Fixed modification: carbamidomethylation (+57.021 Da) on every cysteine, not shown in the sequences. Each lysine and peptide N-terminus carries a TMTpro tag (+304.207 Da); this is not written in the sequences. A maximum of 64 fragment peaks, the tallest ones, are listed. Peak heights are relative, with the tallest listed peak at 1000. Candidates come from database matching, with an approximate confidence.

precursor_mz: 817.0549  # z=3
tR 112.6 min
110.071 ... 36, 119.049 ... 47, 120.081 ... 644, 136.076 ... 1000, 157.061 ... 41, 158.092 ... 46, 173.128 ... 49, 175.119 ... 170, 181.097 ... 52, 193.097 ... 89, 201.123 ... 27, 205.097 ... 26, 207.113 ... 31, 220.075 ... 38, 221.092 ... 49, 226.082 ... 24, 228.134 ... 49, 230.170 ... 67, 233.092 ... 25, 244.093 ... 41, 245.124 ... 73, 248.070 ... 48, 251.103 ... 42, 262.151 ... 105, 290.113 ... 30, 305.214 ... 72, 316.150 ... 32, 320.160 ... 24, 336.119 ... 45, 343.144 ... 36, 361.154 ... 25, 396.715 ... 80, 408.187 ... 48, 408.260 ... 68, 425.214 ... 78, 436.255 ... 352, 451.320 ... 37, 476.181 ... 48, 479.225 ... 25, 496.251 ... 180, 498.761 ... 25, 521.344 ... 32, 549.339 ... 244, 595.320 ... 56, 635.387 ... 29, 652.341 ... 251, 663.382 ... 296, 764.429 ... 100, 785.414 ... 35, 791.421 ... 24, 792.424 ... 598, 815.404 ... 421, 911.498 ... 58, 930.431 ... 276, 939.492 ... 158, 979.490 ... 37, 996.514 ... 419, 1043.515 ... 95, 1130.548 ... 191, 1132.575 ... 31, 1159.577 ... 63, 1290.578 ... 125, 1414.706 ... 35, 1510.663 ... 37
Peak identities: 120.081: Imm-F, 136.076: Imm-Y, 158.092: y_1-NH3, 173.128: int. SL-CO, 175.119: y_1, 193.097: int. GY-CO, 201.123: int. SL, 205.097: int. FG, 220.075: int. CS-CO, 221.092: int. GY, 226.082: int. NE-H2O, 228.134: int. IN, 233.092: int. YS-H2O, 244.093: int. NE, 245.124: y_2-NH3, 248.070: int. CS, 251.103: int. YS, 262.151: y_2, 305.214: whole tag, 316.150: int. SLD, 320.160: int. YGV, 336.119: int. DYG, 343.144: int. CSL-H2O, 361.154: int. CSL, 408.187: y_3-NH3, 408.260: a_1, 425.214: y_3, 436.255: b_1, 476.181: int. CSLD, 479.225: y_4-NH3, 496.251: y_4, 521.344: a_2, 549.339: b_2, 595.320: y_5, 635.387: a_3, 652.341: y_6, 663.382: b_3, 764.429: a_4, 792.424: b_4, 815.404: y_7, 911.498: a_5, 930.431: y_8, 939.492: b_5, 979.490: b_6-NH3, 996.514: b_6, 1043.515: y_9, 1130.548: y_10, 1159.577: b_7, 1290.578: y_11, 1510.663: y_13
Sequence: MINEFGYCSLDYGVAYSR
ID confidence: firm, 99%
Chemical formula: C103[13C]7H162N24[15N]2O33S2; Precursor error: +0.6 ppm; Cleavages seen: 17 of 17; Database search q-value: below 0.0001; Species: Homo sapiens; Observed mass: 2448.143 Da

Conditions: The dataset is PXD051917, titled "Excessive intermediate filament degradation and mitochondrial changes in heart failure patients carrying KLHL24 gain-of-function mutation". Source species: Homo sapiens. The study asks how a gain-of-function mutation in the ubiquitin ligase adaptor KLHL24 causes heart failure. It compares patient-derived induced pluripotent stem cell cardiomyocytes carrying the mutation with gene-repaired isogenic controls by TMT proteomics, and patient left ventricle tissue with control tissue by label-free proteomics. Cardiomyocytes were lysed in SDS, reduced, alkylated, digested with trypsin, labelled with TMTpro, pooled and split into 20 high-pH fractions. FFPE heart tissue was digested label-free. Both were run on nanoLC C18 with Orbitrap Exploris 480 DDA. Protein digestion was performed with trypsin. Fragmentation by HCD; spectra measured on Orbitrap Exploris 480.